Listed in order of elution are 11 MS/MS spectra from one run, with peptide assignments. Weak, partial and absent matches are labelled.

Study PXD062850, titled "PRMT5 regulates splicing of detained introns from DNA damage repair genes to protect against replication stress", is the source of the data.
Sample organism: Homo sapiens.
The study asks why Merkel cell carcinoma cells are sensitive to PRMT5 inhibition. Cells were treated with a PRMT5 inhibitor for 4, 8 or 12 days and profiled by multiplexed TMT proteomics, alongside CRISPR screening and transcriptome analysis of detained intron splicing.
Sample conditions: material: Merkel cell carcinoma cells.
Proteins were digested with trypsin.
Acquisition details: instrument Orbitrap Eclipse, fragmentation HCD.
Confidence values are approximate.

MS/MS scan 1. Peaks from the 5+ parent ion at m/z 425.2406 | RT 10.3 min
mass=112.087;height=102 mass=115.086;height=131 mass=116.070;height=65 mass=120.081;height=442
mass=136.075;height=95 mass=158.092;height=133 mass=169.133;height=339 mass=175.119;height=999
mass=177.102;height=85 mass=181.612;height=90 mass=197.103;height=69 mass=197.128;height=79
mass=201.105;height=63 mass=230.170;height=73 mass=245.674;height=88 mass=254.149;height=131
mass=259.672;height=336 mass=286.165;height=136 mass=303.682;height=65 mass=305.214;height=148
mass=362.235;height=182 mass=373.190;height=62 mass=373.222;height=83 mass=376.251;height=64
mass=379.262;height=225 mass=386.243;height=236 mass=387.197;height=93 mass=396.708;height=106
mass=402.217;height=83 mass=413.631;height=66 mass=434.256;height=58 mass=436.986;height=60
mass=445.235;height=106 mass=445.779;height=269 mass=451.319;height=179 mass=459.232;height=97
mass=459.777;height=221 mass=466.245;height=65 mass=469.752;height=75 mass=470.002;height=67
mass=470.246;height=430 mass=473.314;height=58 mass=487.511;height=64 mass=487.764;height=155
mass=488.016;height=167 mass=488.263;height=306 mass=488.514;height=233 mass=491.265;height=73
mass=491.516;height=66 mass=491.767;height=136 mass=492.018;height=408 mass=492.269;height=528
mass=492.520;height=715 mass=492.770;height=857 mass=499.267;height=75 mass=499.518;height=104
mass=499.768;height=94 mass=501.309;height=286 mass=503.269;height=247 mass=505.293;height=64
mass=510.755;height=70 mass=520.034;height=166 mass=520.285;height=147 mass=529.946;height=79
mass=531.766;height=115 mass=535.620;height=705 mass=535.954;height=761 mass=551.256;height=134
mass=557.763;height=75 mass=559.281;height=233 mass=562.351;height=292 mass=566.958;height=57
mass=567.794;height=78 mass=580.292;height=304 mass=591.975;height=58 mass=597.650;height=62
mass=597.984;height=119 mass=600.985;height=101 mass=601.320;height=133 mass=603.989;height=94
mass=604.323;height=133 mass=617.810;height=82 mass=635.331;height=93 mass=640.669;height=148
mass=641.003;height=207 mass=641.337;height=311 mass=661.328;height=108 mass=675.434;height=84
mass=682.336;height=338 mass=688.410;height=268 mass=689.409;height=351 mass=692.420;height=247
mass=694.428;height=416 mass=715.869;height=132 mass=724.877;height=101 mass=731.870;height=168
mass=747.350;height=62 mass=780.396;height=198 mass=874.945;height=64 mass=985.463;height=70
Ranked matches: none found

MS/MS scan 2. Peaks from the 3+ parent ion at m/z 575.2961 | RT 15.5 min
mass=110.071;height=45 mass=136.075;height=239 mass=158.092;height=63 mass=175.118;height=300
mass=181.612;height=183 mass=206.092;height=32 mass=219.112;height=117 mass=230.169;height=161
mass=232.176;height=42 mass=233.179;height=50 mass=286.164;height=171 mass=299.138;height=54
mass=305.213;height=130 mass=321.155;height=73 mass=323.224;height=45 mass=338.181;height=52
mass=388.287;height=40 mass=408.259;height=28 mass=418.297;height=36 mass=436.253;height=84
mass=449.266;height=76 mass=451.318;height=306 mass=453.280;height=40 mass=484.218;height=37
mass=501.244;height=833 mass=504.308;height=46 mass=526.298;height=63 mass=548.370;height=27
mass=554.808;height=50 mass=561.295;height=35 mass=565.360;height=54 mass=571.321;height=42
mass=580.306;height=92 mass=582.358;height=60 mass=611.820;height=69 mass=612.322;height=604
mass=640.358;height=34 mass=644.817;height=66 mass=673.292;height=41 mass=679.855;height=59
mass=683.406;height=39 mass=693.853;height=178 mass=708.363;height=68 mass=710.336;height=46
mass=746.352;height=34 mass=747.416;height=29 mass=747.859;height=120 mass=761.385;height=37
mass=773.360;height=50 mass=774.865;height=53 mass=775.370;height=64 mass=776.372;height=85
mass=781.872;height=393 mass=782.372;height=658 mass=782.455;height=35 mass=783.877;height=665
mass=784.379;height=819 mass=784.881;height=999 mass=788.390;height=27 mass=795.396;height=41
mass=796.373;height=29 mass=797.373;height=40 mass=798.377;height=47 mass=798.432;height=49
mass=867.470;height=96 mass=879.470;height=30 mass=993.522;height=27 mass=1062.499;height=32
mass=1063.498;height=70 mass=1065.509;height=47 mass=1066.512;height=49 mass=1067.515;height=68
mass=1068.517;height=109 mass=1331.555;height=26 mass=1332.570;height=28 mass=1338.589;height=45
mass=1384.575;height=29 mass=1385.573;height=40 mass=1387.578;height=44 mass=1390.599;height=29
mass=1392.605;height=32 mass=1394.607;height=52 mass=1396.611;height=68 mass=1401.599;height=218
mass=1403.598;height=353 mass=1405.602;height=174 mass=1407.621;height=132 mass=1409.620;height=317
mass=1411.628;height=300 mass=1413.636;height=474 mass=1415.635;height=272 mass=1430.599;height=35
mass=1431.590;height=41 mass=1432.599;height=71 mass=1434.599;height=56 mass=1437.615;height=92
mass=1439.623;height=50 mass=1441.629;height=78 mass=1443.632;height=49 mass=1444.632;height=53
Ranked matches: unassigned

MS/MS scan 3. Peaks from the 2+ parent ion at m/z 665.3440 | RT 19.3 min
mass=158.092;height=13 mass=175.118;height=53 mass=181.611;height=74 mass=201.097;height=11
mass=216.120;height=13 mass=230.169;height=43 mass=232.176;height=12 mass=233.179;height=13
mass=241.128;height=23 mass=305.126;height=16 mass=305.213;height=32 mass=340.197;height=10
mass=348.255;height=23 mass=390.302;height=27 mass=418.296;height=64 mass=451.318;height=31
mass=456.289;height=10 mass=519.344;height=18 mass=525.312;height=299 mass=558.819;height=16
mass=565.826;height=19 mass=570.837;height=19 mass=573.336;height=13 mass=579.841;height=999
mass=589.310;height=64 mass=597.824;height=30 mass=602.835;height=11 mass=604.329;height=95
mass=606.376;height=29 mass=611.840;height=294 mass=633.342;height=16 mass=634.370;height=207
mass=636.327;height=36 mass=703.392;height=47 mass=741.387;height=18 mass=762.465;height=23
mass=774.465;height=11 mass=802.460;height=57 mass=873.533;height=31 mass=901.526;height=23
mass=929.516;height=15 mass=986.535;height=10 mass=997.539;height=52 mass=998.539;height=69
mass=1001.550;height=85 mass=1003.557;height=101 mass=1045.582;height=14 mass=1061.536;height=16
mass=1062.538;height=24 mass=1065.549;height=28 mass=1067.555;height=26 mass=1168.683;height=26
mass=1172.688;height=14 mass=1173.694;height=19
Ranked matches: none found

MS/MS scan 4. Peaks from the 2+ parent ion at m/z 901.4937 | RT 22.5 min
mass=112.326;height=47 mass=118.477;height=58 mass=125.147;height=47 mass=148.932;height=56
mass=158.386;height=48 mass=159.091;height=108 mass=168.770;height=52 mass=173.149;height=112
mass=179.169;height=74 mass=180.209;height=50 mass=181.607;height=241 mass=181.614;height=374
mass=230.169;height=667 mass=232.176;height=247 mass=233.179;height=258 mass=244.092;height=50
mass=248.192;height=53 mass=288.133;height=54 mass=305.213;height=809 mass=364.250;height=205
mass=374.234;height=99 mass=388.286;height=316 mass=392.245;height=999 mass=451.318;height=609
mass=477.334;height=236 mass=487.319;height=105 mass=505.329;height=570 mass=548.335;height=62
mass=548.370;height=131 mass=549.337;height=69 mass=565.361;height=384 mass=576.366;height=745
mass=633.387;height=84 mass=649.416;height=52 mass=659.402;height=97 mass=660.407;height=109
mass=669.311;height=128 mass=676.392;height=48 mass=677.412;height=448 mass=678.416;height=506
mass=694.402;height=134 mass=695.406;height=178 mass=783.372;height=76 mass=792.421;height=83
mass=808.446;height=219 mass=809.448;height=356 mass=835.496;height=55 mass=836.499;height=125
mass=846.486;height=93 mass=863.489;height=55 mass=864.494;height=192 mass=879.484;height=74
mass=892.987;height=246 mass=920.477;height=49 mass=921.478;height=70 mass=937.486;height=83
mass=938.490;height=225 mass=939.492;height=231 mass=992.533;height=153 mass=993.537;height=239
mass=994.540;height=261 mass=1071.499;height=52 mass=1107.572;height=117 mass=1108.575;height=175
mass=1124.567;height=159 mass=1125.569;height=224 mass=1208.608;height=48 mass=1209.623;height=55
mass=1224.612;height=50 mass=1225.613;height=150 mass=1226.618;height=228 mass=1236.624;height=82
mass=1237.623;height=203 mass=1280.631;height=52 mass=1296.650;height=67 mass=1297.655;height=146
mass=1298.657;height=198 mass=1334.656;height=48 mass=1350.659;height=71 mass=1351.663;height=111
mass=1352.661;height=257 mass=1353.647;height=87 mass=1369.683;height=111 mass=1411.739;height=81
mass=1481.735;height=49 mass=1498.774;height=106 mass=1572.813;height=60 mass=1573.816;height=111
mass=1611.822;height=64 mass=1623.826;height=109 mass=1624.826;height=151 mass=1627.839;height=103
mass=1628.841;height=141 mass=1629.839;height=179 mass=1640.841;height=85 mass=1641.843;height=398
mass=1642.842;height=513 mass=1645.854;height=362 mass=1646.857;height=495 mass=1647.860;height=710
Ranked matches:
#1 [+304.2071]-SIDRSMNENK[+304.2071] (prob. 0.30)
Assignments: 305.21 = tag ion | 364.25 = a1 | 392.25 = b1 | 451.32 = y1 | 477.33 = a2 | 487.32 = b2-H2O | 505.33 = b2 | 548.34 = y2-NH3 | 565.36 = y2 | 676.39 = y3-H2O | 694.40 = y3 | 808.45 = y4 | 835.50 = a5 | 863.49 = b5 | 892.99 = precursor-NH3^2+ | 921.48 = y5-H2O | 939.49 = y5 | 994.54 = b6 | 1108.58 = b7 | 1209.62 = a8 | 1237.62 = b8 | 1280.63 = y8-NH3 | 1297.66 = y8 | 1298.66 = y8 13C | 1351.66 = b9

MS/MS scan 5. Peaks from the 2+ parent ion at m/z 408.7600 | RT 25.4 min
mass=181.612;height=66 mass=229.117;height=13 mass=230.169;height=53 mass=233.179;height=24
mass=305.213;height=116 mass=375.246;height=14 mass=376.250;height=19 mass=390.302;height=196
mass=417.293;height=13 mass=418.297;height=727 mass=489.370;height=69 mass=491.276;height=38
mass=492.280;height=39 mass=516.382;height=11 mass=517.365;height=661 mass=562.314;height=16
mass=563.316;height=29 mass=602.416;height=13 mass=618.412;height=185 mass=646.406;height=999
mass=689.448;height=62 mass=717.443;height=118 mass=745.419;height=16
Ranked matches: unassigned

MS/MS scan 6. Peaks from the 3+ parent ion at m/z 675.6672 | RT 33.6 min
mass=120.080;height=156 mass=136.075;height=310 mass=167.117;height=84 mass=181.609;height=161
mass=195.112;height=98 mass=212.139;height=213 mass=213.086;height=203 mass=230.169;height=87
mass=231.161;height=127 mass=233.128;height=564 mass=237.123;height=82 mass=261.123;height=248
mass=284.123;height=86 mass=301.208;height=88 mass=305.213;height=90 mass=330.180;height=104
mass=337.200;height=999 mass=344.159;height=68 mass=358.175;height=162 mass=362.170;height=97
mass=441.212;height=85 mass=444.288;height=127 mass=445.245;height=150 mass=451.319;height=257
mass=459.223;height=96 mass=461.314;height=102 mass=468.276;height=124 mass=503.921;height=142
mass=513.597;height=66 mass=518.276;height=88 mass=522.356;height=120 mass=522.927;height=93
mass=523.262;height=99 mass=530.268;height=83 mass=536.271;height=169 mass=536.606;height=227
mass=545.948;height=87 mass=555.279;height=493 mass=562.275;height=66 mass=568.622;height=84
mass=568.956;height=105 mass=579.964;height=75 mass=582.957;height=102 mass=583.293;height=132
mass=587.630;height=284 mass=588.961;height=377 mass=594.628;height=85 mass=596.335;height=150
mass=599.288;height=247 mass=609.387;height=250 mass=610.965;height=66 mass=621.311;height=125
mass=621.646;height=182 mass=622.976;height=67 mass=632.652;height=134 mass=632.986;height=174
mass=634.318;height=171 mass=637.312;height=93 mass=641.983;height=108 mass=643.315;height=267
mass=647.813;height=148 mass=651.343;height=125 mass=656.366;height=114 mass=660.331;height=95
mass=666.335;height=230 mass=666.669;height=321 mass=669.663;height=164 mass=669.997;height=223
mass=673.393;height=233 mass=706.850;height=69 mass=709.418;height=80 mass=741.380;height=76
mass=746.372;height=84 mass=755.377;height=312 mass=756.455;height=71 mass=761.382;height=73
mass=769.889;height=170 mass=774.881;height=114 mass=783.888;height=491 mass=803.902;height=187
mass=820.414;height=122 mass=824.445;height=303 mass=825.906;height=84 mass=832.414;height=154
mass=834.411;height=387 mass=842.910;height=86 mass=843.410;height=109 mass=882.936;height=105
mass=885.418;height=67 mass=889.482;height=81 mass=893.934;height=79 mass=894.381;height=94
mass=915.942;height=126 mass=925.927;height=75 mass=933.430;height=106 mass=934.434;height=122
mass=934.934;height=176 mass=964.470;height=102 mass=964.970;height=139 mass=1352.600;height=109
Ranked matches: unidentified

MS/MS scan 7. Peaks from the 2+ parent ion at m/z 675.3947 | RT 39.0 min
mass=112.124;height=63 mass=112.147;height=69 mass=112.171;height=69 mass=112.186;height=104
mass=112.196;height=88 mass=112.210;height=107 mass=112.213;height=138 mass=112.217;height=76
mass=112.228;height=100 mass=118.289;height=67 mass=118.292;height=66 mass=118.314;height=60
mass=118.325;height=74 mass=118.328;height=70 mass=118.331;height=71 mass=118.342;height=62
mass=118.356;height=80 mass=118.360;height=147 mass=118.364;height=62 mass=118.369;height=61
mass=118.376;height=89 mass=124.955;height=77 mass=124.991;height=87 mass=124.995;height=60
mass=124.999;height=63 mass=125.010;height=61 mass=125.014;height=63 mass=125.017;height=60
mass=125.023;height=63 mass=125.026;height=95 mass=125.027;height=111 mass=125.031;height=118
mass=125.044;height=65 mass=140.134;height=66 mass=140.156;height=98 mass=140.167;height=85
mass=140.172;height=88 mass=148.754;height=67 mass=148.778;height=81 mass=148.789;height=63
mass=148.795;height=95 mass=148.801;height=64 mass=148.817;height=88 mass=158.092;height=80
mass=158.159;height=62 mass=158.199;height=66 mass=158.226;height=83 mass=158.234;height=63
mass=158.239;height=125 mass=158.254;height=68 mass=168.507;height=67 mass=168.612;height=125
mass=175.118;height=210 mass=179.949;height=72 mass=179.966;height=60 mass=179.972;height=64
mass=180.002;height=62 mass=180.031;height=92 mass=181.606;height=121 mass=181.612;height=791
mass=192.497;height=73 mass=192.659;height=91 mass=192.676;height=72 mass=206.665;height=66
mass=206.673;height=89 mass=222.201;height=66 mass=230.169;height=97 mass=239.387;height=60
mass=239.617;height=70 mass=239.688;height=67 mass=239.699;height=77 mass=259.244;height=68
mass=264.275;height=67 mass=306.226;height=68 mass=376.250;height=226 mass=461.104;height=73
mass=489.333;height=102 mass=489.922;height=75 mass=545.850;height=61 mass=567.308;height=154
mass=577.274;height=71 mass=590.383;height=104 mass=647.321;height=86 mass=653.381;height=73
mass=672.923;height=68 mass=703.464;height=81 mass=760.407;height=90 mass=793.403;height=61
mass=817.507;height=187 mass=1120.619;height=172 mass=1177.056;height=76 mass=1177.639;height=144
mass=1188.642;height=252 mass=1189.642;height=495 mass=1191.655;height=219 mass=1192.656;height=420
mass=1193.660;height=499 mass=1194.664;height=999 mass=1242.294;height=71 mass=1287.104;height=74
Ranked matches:
#1 [+304.2071]-ALTLGGWTAR (prob. 0.85)
Assignments: 158.09 = y1-NH3 | 175.12 = y1 | 376.25 = b1 | 489.33 = b2 | 590.38 = b3 | 647.32 = y6 | 703.46 = b4 | 760.41 = y7 | 817.51 = b6

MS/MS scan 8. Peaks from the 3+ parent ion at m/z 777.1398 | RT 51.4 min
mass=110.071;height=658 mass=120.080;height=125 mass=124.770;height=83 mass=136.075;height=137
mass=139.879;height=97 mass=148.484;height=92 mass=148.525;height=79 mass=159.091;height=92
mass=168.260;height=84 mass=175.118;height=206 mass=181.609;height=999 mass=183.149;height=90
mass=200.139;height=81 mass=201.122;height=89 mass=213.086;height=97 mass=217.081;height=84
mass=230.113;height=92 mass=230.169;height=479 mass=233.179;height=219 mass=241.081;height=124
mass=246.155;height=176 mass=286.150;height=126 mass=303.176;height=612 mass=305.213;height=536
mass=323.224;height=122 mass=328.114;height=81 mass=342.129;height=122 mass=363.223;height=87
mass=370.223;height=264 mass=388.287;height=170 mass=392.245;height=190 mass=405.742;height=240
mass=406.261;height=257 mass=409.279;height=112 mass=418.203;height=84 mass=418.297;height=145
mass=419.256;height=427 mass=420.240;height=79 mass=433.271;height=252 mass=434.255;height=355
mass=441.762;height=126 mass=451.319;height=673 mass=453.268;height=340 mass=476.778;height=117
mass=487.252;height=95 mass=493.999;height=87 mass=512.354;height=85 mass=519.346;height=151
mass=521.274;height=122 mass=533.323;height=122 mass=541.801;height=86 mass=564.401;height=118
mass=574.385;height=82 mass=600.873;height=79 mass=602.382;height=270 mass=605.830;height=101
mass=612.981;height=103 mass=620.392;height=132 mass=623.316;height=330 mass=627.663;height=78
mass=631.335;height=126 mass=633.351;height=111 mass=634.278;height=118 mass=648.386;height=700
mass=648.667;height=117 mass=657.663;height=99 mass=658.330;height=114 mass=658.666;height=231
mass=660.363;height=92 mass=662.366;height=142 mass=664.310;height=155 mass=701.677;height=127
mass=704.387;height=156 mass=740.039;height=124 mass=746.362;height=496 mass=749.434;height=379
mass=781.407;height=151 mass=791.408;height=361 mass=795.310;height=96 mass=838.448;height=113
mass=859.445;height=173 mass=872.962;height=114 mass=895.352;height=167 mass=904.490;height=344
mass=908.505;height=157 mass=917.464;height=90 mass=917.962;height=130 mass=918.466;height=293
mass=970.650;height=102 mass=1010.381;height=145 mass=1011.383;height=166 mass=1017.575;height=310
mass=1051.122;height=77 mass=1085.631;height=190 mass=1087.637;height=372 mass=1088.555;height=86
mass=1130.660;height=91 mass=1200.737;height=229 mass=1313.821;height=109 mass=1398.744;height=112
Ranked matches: unidentified

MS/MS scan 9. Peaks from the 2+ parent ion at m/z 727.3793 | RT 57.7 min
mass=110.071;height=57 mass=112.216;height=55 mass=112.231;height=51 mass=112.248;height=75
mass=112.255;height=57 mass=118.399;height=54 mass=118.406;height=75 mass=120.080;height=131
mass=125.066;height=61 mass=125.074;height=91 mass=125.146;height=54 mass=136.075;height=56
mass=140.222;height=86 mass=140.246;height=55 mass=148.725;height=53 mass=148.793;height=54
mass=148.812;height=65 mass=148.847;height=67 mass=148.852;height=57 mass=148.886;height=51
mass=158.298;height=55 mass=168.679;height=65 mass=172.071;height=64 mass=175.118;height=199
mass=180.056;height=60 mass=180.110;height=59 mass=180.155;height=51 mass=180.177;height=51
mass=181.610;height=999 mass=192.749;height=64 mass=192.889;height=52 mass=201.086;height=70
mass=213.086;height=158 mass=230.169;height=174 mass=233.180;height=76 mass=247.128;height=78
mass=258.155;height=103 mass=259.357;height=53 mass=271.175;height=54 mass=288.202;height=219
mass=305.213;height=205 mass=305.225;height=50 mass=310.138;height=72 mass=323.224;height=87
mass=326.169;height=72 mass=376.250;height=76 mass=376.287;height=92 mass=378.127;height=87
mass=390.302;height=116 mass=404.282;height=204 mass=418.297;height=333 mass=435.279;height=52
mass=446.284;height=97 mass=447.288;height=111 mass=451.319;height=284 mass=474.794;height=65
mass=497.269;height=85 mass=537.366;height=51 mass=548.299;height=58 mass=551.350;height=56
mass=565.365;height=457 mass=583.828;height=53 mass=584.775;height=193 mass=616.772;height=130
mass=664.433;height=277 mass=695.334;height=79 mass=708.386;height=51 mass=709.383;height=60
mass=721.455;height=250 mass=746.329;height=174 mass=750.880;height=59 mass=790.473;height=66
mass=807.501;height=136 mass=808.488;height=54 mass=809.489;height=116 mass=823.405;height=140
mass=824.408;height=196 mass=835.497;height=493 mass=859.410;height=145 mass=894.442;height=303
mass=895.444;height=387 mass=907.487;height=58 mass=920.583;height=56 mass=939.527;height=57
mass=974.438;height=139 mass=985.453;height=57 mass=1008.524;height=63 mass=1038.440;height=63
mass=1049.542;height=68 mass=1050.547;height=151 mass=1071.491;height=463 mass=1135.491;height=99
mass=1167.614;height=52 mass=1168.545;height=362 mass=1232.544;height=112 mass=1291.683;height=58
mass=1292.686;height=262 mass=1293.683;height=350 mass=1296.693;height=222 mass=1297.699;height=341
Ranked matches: none found

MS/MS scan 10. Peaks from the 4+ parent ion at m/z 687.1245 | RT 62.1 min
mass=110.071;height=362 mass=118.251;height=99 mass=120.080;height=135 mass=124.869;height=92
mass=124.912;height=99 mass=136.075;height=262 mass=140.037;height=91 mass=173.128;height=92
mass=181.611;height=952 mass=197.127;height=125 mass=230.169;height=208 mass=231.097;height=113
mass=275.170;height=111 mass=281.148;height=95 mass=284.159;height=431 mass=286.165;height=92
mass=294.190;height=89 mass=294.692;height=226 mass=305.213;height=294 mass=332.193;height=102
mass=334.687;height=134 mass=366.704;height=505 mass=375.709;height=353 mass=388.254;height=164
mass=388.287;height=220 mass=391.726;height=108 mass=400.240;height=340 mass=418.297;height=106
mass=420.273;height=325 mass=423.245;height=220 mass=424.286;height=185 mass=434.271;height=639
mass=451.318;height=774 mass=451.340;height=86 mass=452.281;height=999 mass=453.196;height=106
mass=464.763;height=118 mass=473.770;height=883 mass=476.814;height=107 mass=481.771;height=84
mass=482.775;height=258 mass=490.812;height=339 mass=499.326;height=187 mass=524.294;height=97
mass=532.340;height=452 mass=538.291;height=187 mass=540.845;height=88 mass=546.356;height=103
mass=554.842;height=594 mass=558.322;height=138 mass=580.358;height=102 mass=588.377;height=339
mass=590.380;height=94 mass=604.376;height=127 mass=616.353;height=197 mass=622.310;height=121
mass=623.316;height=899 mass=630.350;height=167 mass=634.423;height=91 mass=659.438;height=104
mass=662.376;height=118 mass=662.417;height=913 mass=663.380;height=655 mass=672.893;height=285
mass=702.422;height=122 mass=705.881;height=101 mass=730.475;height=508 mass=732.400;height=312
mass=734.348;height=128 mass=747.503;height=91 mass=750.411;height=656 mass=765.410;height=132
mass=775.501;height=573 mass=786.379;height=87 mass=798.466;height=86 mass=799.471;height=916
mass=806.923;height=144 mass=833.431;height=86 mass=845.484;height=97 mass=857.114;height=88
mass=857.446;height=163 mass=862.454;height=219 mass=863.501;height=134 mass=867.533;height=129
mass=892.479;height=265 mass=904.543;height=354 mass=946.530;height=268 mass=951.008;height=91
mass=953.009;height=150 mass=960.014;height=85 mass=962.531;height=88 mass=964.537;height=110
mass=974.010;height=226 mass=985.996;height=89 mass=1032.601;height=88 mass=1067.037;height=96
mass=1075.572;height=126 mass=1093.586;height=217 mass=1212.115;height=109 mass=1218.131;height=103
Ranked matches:
#1 [+304.2071]-QDK[+304.2071]LWFC[+57.0215]C[+57.0215]LSPNHK[+304.2071] (prob. 0.55)
Assignments: 110.07 = Imm-H | 120.08 = Imm-F | 294.69 = y2^2+ | 305.21 = tag ion | 391.73 = y4-NH3^2+ | 400.24 = y4^2+ | 451.32 = y1 | 588.38 = y2 | 702.42 = y3 | 799.47 = y4 | 974.01 = b10^2+

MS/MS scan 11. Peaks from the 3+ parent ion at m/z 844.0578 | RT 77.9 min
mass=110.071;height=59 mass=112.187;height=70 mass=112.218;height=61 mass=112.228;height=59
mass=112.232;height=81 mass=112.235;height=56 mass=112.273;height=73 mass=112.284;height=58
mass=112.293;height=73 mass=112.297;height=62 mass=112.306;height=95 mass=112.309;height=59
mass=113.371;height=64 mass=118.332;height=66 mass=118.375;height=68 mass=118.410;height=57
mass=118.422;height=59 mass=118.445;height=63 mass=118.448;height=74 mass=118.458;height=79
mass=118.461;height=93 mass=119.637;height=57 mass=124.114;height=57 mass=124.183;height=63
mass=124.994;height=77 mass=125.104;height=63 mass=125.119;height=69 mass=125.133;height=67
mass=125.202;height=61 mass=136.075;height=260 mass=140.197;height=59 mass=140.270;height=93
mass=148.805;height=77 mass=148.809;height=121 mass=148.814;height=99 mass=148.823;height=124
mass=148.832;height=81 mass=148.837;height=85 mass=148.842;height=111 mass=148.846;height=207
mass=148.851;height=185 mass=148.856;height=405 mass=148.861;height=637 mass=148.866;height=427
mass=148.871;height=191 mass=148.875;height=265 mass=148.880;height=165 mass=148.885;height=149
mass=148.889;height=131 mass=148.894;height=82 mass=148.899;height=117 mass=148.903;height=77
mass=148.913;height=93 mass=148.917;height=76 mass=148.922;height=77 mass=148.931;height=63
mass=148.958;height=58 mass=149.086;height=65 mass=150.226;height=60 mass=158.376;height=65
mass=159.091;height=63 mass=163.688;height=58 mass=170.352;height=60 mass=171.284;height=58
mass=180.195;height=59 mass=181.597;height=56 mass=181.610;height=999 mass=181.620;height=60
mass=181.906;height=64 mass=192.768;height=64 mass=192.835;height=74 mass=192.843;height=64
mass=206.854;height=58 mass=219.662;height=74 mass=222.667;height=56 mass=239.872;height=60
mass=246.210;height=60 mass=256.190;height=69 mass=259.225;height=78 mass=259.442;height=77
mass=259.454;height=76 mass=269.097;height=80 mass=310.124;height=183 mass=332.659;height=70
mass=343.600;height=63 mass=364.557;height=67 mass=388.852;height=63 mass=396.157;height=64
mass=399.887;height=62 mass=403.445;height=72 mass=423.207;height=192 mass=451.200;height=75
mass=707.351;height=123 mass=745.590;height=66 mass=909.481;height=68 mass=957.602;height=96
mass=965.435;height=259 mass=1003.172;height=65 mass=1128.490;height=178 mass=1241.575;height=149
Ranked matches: no confident match